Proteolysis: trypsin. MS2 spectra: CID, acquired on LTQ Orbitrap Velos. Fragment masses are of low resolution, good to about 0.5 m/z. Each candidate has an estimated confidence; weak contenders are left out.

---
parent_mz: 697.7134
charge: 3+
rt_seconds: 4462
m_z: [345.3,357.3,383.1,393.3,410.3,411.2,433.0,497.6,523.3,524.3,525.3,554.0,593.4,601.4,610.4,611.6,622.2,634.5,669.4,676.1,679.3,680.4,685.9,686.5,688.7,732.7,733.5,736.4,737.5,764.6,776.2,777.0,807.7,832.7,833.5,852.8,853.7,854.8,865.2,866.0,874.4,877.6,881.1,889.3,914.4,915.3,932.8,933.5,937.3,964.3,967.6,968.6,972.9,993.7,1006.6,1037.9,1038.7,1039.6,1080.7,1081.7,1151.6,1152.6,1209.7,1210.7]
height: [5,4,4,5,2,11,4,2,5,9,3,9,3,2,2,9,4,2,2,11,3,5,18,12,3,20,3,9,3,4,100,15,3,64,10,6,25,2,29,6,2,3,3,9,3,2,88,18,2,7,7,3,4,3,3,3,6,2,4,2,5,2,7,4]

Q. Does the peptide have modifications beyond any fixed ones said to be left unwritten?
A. No modifications to list.

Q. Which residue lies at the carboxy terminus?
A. It is lysine (K).

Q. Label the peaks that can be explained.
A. 776.2 is y13 2+ | 932.8 is y16 2+ | 832.7 is y14 2+ | 865.2 is b15-H2O 2+ | 732.7 is y12 2+ | 676.1 is y11 2+ | 411.2 is b4-NH3 | 524.3 is b5-NH3 | 889.3 is y15 2+ | 611.6 is y10 2+ | 736.4 is y6 | 554.0 is y9 2+ | 1209.7 is b11-H2O | 523.3 is b5-H2O | 345.3 is y3 | 1210.7 is b11-H2O isotope | 737.5 is y6 isotope | 993.7 is y8 | 525.3 is b5-NH3 isotope | 610.4 is b6-H2O

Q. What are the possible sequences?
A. QVSLLSIEDIEKFEDVVK
Estimated confidence: 0.99